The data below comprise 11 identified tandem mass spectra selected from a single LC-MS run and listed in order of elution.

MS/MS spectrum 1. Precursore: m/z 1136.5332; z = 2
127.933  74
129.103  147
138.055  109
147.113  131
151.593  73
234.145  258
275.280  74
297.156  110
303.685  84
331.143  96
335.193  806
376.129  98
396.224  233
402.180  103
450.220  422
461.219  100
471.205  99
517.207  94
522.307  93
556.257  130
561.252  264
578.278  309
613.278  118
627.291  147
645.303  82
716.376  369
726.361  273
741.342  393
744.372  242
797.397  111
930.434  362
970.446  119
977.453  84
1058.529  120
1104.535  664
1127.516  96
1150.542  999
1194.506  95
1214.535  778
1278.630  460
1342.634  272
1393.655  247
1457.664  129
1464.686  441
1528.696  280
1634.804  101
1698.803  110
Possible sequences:
#1 VGVGTC[Carbamidomethyl]GIADKPM[Oxidation]TQYQDTSK - confident
Error: +0.3 ppm; Bond coverage: 12 of 20
Explained peaks:
147.113,y1+
234.145,y2+
335.193,y3+
450.220,y4+
578.278,y5+
741.342,y6+
970.446,y8+
1214.535,y10+
1342.634,y11+
1457.664,y12+
1528.696,y13+
1698.803,y15+
744.372,b8+
930.434,b10+
1058.529,b11+
561.252,y5-NH3+
1150.542,y10-CH4SO+
1278.630,y11-CH4SO+
1393.655,y12-CH4SO+
1634.804,y15-CH4SO+
396.224,b5-H2O+
556.257,b6-H2O+
613.278,b7-H2O+
726.361,b8-H2O+
797.397,b9-H2O+
129.103,a2+
716.376,a8+
1104.535,precursor-CH4SO++
331.143,C[Carbamidomethyl]GI internal
376.129,GTC[Carbamidomethyl]G internal
402.180,C[Carbamidomethyl]GIA internal

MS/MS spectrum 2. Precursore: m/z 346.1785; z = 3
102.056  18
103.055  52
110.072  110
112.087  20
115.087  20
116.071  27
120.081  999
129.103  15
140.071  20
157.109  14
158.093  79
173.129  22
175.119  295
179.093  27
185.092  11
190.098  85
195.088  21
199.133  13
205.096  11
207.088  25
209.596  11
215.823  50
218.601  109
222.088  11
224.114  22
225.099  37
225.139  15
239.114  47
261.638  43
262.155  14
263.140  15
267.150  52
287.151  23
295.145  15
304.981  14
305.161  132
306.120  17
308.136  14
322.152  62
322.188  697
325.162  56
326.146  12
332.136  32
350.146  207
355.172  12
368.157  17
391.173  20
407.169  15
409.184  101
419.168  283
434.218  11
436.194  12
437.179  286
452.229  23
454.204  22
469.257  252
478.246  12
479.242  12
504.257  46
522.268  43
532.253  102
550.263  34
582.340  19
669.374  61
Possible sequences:
#1 ETHSLFFR - confident
Error: -0.1 ppm; Bond coverage: 5 of 7
Explained peaks:
175.119,y1+
322.188,y2+
469.257,y3+
582.340,y4+
669.374,y5+
368.157,b3+
157.109,y1-H2O+
158.093,y1-NH3+
305.161,y2-NH3+
452.229,y3-NH3+
350.146,b3-H2O+
437.179,b4-H2O+
550.263,b5-H2O+
102.056,a1+
207.088,HS-H2O internal
225.099,HS internal
239.114,TH internal
267.150,FF-CO internal
295.145,FF internal
308.136,THS-H2O internal
326.146,THS internal
110.072,immonium H
112.087,immonium R-NH3
120.081,immonium F

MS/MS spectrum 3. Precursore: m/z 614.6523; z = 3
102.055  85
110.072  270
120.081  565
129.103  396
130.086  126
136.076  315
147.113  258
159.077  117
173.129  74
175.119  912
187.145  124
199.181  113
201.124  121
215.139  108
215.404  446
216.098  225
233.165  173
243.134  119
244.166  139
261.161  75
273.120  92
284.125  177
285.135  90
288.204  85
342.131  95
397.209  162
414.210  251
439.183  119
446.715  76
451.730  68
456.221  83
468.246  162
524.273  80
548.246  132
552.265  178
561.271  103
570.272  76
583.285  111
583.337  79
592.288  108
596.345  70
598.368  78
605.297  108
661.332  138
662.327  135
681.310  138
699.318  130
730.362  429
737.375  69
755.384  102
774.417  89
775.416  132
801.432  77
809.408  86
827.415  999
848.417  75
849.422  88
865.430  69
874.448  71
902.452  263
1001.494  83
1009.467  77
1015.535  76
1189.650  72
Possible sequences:
#1 GKHFIGDFLPPDELEK - fairly confident
Error: -0.5 ppm; Bond coverage: 6 of 15
Explained peaks:
147.113,y1+
730.362,y6+
827.415,y7+
414.210,y7++
583.337,b5+
755.384,b7+
902.452,b8+
451.730,b8++
1015.535,b9+
848.417,b15++
129.103,y1-H2O+
130.086,y1-NH3+
809.408,y7-H2O+
737.375,b7-H2O+
342.131,PDE internal
439.183,PPDE internal
552.265,PPDEL internal
681.310,PPDELE internal
102.055,immonium E
110.072,immonium H
120.081,immonium F

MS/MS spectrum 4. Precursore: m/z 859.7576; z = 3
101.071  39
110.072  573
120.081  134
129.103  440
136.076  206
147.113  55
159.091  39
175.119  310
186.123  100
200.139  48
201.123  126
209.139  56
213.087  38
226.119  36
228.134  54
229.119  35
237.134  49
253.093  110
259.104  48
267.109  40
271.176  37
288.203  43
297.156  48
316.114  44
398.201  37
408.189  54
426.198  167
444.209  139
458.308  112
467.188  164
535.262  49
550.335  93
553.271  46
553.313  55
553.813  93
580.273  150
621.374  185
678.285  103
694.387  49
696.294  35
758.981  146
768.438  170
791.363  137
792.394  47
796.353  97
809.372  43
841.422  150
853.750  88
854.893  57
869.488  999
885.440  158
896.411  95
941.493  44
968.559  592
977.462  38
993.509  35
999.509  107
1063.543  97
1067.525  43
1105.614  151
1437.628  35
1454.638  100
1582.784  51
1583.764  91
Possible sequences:
#1 EGKEHDLSVSSDSTHVTFYGLLR - confident
Error: +0.1 ppm; Bond coverage: 13 of 22
Explained peaks:
175.119,y1+
288.203,y2+
458.308,y4+
621.374,y5+
768.438,y6+
869.488,y7+
968.559,y8+
1105.614,y9+
553.313,y9++
1582.784,y14+
841.422,y15++
941.493,y17++
1067.525,y19++
444.209,b4+
696.294,b6+
809.372,b7+
896.411,b8+
854.893,b16++
271.176,y2-NH3+
297.156,b3-H2O+
426.198,b4-H2O+
678.285,b6-H2O+
791.363,b7-H2O+
977.462,b9-H2O+
1454.638,b14-H2O+
796.353,b15-H2O++
853.750,precursor-H2O+++
186.123,GK internal
201.123,LS internal
209.139,HV-CO internal
229.119,DL internal
237.134,HV internal
253.093,HD internal
267.109,EH internal
110.072,immonium H
120.081,immonium F
136.076,immonium Y

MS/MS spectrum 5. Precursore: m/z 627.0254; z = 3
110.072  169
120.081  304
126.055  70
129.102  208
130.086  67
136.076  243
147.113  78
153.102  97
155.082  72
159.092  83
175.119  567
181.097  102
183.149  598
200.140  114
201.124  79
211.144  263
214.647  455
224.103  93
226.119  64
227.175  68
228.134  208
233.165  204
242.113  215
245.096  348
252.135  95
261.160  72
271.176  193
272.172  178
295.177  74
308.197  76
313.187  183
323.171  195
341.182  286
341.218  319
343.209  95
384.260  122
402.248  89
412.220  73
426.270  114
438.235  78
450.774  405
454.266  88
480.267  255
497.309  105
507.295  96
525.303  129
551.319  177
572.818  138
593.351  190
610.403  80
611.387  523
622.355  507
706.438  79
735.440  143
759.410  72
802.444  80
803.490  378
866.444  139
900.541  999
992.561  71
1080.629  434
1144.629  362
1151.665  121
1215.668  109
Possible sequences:
#1 LPPGSVIAPM[Oxidation]PPIIHAPR - confident
Error: -0.3 ppm; Bond coverage: 13 of 17
Explained peaks:
175.119,y1+
272.172,y2+
343.209,y3+
480.267,y4+
593.351,y5+
706.438,y6+
803.490,y7+
402.248,y7++
900.541,y8+
450.774,y8++
1144.629,y10+
572.818,y10++
1215.668,y11+
211.144,b2+
308.197,b3+
551.319,b6+
735.440,b8+
1080.629,y10-CH4SO+
1151.665,y11-CH4SO+
183.149,a2+
155.082,PG internal
224.103,PGS-H2O internal
227.175,II internal
242.113,PGS internal
245.096,PM[Oxidation] internal
252.135,PPG internal
341.182,PGSV internal
438.235,PPGSV internal
454.266,PGSVI internal
525.303,PGSVIA internal
110.072,immonium H

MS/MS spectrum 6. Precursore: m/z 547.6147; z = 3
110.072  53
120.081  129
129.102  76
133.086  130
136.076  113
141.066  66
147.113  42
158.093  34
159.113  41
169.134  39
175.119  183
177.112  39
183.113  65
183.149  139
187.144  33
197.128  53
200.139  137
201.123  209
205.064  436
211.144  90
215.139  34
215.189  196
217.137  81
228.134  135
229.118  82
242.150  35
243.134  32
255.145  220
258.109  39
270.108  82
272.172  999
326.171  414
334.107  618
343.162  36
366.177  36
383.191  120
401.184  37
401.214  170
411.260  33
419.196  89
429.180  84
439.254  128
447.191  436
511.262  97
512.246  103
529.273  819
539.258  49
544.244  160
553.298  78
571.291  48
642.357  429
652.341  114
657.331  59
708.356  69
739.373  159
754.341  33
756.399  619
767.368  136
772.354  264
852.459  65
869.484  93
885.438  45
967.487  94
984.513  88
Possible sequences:
#1 M[Oxidation]GELPLDINIQEPR - confident
Error: -1.0 ppm; Bond coverage: 12 of 13
Explained peaks:
175.119,y1+
272.172,y2+
401.214,y3+
529.273,y4+
642.357,y5+
756.399,y6+
869.484,y7+
984.513,y8+
205.064,b2+
334.107,b3+
447.191,b4+
544.244,b5+
657.331,b6+
772.354,b7+
885.438,b8+
158.093,y1-NH3+
255.145,y2-NH3+
511.262,y4-H2O+
512.246,y4-NH3+
739.373,y6-NH3+
852.459,y7-NH3+
967.487,y8-NH3+
141.066,b2-CH4SO+
270.108,b3-CH4SO+
383.191,b4-CH4SO+
429.180,b4-H2O+
708.356,b7-CH4SO+
754.341,b7-H2O+
419.196,a4+
183.149,LP-CO internal
200.139,IN-CO internal
201.123,LD-CO internal
211.144,LP internal
215.139,EL-CO internal
228.134,IN internal
229.118,LD internal
242.150,IQ internal
243.134,EL internal
258.109,QE internal
326.171,PLD internal
343.162,DIN internal
439.254,LPLD internal
553.298,PLDIN internal

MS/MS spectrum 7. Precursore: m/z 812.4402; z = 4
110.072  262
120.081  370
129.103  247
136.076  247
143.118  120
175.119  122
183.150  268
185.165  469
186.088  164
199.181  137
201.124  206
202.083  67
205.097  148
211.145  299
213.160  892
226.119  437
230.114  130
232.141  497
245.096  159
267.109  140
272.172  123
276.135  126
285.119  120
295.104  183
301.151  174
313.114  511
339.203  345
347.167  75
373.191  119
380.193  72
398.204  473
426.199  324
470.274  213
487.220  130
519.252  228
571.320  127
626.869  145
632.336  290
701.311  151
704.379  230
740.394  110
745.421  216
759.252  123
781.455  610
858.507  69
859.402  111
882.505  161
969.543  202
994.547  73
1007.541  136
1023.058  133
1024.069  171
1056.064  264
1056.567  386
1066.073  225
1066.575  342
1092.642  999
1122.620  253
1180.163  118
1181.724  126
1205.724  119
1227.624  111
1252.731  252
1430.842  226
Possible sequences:
#1 QGSGLFSNVLISGHGPGAHPQLPLTPLTPTPR - fairly confident
Error: +0.2 ppm; Bond coverage: 12 of 31
Explained peaks:
175.119,y1+
272.172,y2+
470.274,y4+
571.320,y5+
781.455,y7+
882.505,y8+
1092.642,y10+
1205.724,y11+
1430.842,y13+
1066.073,y21++
1122.620,y22++
186.088,b2+
313.114,b4-NH3+
426.199,b5-NH3+
202.083,GSG internal
226.119,PGA internal
301.151,SNV internal
339.203,PQL internal
110.072,immonium H
120.081,immonium F
1066.575,y21++ isotope

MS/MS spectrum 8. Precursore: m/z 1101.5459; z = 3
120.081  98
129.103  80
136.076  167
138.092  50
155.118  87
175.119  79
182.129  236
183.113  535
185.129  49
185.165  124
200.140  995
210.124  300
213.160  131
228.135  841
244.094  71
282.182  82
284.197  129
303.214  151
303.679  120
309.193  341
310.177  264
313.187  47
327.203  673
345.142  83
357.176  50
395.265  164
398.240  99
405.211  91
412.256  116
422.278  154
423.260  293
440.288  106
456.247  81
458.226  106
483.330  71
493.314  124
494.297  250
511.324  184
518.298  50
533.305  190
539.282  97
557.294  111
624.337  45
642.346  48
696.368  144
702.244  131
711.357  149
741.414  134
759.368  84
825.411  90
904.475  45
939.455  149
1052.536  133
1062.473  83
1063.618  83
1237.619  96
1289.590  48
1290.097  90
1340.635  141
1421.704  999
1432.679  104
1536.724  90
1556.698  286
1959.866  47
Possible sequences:
#1 QVVIALTGGELVYFEM[Oxidation]DPSGQLNEYTERK - confident
Error: -0.5 ppm; Bond coverage: 15 of 28
Explained peaks:
303.214,y2+
533.305,y4+
696.368,y5+
825.411,y6+
939.455,y7+
1052.536,y8+
1237.619,y10+
1421.704,y12+
711.357,y12++
1536.724,y13+
1959.866,y16+
1289.590,y22++
228.135,b2+
327.203,b3+
440.288,b4+
511.324,b5+
129.103,y1-H2O+
210.124,b2-H2O+
309.193,b3-H2O+
310.177,b3-NH3+
422.278,b4-H2O+
423.260,b4-NH3+
493.314,b5-H2O+
494.297,b5-NH3+
1063.618,b11-H2O+
200.140,a2+
483.330,a5+
185.129,IA internal
185.165,VI-CO internal
213.160,VI internal
244.094,NE internal
284.197,VIA internal
345.142,TGGE internal
357.176,LNE internal
120.081,immonium F
136.076,immonium Y
1290.097,y22++ isotope

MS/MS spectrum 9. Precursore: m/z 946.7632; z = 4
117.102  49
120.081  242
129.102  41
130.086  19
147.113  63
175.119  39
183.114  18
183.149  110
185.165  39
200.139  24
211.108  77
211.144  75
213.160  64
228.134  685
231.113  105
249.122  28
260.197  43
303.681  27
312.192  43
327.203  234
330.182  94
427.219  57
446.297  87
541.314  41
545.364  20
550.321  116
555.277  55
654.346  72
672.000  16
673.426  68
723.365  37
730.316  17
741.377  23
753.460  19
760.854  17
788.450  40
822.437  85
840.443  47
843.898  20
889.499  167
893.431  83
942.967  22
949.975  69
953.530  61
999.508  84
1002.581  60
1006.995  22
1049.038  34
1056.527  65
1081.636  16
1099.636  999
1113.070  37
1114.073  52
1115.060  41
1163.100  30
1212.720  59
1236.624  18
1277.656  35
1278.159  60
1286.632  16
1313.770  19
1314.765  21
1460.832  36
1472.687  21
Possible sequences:
#1 VQVPNM[Oxidation]QDKTEWKLNGQVLVFTLPLTDQVSVIK - confident
Error: -1.2 ppm; Bond coverage: 18 of 32
Explained peaks:
147.113,y1+
260.197,y2+
446.297,y4+
545.364,y5+
673.426,y6+
788.450,y7+
889.499,y8+
1002.581,y9+
1099.636,y10+
550.321,y10++
1212.720,y11+
1313.770,y12+
1460.832,y13+
228.134,b2+
327.203,b3+
1472.687,b12+
942.967,b16++
1006.995,b17++
1113.070,b19++
129.102,y1-H2O+
130.086,y1-NH3+
541.314,y10-H2O++
211.108,b2-NH3+
1277.656,b22-H2O++
1278.159,b22-NH3++
200.139,a2+
183.149,LP-CO internal
185.165,VL-CO internal
211.144,LP internal
213.160,VL internal
231.113,FT-H2O internal
249.122,FT internal
312.192,TLP internal
427.219,PLTD internal
555.277,PLTDQ internal
654.346,PLTDQV internal
730.316,PNM[Oxidation]QDK internal
120.081,immonium F
1314.765,y12+ isotope

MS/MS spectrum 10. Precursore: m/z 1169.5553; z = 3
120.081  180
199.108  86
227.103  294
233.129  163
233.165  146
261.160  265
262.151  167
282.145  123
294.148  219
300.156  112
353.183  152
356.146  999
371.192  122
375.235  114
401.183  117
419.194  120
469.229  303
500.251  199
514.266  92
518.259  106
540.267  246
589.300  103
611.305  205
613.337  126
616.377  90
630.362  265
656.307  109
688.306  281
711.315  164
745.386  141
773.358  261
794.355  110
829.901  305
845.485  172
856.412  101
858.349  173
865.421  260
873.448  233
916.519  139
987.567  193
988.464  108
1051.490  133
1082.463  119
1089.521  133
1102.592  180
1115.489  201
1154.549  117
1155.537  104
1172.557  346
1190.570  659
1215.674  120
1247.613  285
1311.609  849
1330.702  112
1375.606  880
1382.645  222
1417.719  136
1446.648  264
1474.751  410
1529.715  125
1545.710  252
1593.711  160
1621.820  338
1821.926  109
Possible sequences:
#1 IFVGNVDGADTTPEELAALFAPYGTVM[Oxidation]SC[Carbamidomethyl]AVM[Oxidation]K - fairly confident
Error: -0.4 ppm; Bond coverage: 14 of 32
Explained peaks:
294.148,y2+
711.315,y6+
858.349,y7+
1115.489,y10+
1375.606,y12+
688.306,y12++
1446.648,y13+
1593.711,y14+
261.160,b2+
630.362,b6+
745.386,b7+
873.448,b9+
1089.521,b11+
1190.570,b12+
1545.710,b15+
794.355,y7-CH4SO+
1051.490,y10-CH4SO+
1311.609,y12-CH4SO+
656.307,y12-CH4SO++
1382.645,y13-CH4SO+
1529.715,y14-CH4SO+
514.266,b5-NH3+
613.337,b6-NH3+
856.412,b9-NH3+
1172.557,b12-H2O+
233.165,a2+
356.146,PEE internal
419.194,PYGT internal
469.229,PEEL internal
540.267,PEELA internal
611.305,PEELAA internal
120.081,immonium F
Another precursor seems to contribute: EVAAFAQFGSDLDAATQQLLSR [z=2] - y2+ 262.151, b3+ 300.156, b4+ 371.192, y3+ 375.235, b5+ 518.259, b6+ 589.300, y5+ 616.377, y7+ 845.485, y8+ 916.519, y10+ 1102.592, y11+ 1215.674, y12+ 1330.702, y14+ 1474.751, y15+ 1621.820

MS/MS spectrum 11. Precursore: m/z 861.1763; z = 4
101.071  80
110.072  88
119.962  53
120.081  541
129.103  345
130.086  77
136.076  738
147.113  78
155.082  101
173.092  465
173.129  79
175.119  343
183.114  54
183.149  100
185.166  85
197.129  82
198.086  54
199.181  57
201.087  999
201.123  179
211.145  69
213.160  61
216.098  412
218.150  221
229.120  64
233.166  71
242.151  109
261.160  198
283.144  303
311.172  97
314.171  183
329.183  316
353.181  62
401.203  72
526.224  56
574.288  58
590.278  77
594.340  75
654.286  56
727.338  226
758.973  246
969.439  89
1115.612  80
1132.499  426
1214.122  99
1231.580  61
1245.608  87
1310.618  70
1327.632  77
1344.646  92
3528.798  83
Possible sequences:
#1 AELSQLFYPLFVHM[Oxidation]YLELVYNQHENEAK - fairly confident
Error: +0.3 ppm; Bond coverage: 12 of 27
Explained peaks:
147.113,y1+
218.150,y2+
590.278,y5+
727.338,y6+
969.439,y8+
1132.499,y9+
1231.580,y10+
1344.646,y11+
1245.608,y20++
201.087,b2+
314.171,b3+
401.203,b4+
129.103,y1-H2O+
130.086,y1-NH3+
201.123,y2-NH3+
329.183,y3-H2O+
1327.632,y11-NH3+
173.092,a2+
183.149,PL-CO internal
185.166,LV-CO internal
198.086,SQ-H2O internal
211.145,PL internal
213.160,LV internal
216.098,SQ internal
233.166,LF-CO internal
242.151,QL internal
261.160,LF internal
594.340,PLFVH internal
101.071,immonium Q
110.072,immonium H
120.081,immonium F
136.076,immonium Y

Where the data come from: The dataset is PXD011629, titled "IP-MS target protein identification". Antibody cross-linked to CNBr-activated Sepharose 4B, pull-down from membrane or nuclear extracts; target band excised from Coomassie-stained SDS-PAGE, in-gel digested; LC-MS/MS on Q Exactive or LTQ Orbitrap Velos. Experimental condition: material: SDS-PAGE gel band of immunoprecipitate; treatment: immunoprecipitation with monoclonal antibody; extract: antibody pull-down, in-gel digest. Protein digestion was performed with trypsin. The spectra were recorded with HCD fragmentation.